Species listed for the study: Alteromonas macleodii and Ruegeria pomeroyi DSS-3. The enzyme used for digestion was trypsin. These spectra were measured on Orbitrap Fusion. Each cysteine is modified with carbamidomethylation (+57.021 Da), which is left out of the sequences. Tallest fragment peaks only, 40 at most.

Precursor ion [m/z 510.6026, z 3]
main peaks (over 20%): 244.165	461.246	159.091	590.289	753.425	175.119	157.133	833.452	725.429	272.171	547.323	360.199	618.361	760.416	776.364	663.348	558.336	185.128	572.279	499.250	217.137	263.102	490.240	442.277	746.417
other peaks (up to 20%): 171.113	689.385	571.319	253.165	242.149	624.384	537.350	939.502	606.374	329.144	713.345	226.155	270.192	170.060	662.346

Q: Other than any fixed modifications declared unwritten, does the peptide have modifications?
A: No modification to report.

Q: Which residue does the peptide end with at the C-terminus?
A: K = lysine.

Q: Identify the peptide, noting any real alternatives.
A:
1. VAQEAVDAGAAGFVPK | 99%

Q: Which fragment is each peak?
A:
171.11  b_2
226.16  y_2-18
244.17  y_2
499.25  b_5
547.32  y_5
618.36  y_6
713.35  b_7
746.42  y_8
Probable second peptide in the scan: IRLPGSEWETANR, charge 3, m/z 510.27; its peaks: y_1 175.12, b_2 270.19, y_3 360.20, y_4 461.25, b_5 537.35, y_5 590.29, b_6 624.38, b_7 753.43, y_6 776.36, b_8 939.50